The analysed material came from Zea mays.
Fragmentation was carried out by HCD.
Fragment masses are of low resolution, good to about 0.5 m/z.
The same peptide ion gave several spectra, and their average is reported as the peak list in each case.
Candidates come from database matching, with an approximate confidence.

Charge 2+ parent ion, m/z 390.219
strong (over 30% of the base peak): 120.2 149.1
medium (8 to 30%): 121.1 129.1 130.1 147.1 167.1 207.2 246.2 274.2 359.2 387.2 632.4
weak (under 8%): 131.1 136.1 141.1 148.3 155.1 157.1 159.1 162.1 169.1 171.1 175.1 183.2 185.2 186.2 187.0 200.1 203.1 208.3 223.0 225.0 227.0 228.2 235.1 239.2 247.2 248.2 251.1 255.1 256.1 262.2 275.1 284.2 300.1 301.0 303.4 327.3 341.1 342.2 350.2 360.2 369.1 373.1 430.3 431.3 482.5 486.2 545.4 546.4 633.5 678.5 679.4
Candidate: FSDALVK (very strong)
Mods: none
Formula: C36H58N8O11
Order taken from the database: none
Identified fragments:
m/z 129.1: y(1)-H2O
m/z 246.2: y(2)
m/z 147.1: y(1)
m/z 207.2: a(2)
m/z 359.2: y(3)
m/z 632.4: y(6)
m/z 430.3: y(4)
m/z 235.1: b(2)
m/z 228.2: y(2)-H2O
m/z 545.4: y(5)
m/z 431.3: y(4) isotope
m/z 360.2: y(3) isotope